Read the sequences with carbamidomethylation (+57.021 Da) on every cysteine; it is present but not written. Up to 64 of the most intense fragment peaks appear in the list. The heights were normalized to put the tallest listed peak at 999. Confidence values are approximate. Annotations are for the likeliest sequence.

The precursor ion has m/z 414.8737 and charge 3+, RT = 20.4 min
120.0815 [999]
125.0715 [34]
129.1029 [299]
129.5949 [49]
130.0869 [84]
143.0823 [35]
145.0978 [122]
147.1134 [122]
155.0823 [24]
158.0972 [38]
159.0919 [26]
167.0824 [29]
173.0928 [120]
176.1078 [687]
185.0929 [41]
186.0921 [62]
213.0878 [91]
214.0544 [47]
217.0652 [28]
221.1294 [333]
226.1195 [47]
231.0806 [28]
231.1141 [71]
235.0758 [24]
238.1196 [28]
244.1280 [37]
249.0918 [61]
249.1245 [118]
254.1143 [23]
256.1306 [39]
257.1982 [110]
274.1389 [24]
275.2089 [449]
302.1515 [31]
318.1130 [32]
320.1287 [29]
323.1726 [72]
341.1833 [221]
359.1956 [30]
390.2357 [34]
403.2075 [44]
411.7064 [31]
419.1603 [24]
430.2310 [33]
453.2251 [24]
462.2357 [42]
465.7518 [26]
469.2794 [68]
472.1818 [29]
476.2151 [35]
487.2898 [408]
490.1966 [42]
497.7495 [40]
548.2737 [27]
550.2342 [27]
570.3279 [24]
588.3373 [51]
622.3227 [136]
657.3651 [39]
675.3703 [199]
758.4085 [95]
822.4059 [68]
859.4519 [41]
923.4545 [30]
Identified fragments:
147.1134 → y(1)
275.2089 → y(2)
390.2357 → y(3)
487.2898 → y(4)
588.3373 → y(5)
675.3703 → y(6)
822.4059 → y(7)
411.7064 → y(7)^2
923.4545 → y(8)
462.2357 → y(8)^2
497.7495 → y(9)^2
548.2737 → y(10)^2
249.1245 → b(2)
129.1029 → y(1)-H2O
130.0869 → y(1)-NH3
257.1982 → y(2)-H2O
129.5949 → y(2)-NH3^2
469.2794 → y(4)-H2O
570.3279 → y(5)-H2O
657.3651 → y(6)-H2O
758.4085 → y(7)-CH4SO
859.4519 → y(8)-CH4SO
430.2310 → y(8)-CH4SO^2
453.2251 → y(8)-H2O^2
465.7518 → y(9)-CH4SO^2
231.1141 → b(2)-H2O
302.1515 → b(3)-H2O
550.2342 → b(5)-H2O
221.1294 → a(2)
145.0978 → internal-TA-CO
155.0823 → internal-TA-H2O
173.0928 → internal-TA
185.0929 → internal-PD-CO
213.0878 → internal-PD
217.0652 → internal-M[Oxidation]S-H2O
231.0806 → internal-TM[Oxidation]-H2O
235.0758 → internal-M[Oxidation]S
244.1280 → internal-DK
249.0918 → internal-TM[Oxidation]
256.1306 → internal-TAT-H2O
274.1389 → internal-TAT
320.1287 → internal-ATM[Oxidation]
341.1833 → internal-PDK
120.0815 → imm. F
Leading candidate: FTATM[Oxidation]STPDKK (0.99)
Modifications: oxidation on M5 | Elemental formula: C53H87N13O19S | Protein: Protein lin-9 homolog (LIN9, Q5TKA1) | Protein positions: 90-100 | Taxon: Homo sapiens | Measured neutral mass: 1241.599 Da

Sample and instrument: In terms of species, the sample is from Homo sapiens. Protease for the digest: trypsin. Fragmentation used: HCD.